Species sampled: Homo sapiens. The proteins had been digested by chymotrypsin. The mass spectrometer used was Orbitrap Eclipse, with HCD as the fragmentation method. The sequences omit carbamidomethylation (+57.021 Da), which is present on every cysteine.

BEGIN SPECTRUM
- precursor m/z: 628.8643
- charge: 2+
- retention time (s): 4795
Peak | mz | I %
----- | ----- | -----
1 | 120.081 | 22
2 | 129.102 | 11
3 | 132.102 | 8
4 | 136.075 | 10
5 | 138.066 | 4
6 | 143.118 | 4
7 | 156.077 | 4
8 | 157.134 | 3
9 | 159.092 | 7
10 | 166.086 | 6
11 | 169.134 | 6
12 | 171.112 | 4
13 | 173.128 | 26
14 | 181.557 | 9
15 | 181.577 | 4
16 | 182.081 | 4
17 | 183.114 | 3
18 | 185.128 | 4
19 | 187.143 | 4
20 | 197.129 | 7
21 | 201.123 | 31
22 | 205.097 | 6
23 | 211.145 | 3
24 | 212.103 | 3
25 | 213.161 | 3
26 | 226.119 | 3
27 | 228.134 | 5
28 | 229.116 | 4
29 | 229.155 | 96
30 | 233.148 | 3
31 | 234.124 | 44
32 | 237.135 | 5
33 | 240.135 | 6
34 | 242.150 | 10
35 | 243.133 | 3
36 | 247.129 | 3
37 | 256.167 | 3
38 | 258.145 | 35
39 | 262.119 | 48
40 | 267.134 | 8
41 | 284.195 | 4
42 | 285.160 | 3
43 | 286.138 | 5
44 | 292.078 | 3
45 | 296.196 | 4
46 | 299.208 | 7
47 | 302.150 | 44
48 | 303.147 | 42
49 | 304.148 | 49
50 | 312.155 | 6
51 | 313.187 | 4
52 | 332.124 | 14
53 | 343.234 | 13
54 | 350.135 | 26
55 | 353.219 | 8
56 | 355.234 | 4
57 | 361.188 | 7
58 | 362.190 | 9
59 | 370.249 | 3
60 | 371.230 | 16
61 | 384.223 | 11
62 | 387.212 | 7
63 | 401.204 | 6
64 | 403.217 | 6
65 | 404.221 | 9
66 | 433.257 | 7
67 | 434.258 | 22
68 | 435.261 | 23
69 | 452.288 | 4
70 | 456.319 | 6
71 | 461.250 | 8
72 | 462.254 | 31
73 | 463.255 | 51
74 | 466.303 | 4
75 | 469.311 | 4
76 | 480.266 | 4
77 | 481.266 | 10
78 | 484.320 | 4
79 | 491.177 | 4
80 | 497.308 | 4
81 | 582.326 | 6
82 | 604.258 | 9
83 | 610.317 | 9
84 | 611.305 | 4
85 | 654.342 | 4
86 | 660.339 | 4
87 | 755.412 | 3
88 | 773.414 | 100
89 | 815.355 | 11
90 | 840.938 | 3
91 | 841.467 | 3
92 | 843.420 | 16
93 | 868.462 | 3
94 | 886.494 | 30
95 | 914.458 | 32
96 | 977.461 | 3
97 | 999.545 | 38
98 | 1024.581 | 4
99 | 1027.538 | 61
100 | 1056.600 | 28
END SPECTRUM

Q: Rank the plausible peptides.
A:
1) SLGLLPERSATL, 0.99

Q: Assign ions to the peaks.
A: [(132.102, "y1"), (233.148, "y2"), (773.414, "y7"), (387.212, "y7++"), (886.494, "y8"), (1056.600, "y10"), (201.123, "b2"), (258.145, "b3"), (371.230, "b4"), (484.320, "b5"), (1024.581, "b10"), (755.412, "y7-H2O"), (183.114, "b2-H2O"), (240.135, "b3-H2O"), (353.219, "b4-H2O"), (466.303, "b5-H2O"), (173.128, "a2"), (343.234, "a4"), (456.319, "a5"), (284.195, "internal-LGL")]

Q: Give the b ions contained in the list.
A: b2, b3, b4, b5 and b10.